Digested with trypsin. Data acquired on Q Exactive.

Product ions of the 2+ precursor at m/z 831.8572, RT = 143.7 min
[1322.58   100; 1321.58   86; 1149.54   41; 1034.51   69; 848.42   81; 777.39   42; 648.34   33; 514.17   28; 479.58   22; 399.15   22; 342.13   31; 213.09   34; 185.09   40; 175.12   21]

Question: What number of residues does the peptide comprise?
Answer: The peptide is 14 residues long.

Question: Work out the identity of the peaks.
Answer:
175.12 → y1 +R
648.34 → y5
777.39 → y6 +E
848.42 → y7 +A
1034.51 → y8 +W
1149.54 → y9 +D
1321.58 → y11 +GD
213.09 → b2 +DP
342.13 → b3 +E
399.15 → b4 +G
514.17 → b5 +D
185.09 → a2
1322.58 → y11 isotope

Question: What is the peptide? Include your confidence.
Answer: DPEGDDWAEC[Carbamidomethyl]LSIR (secure)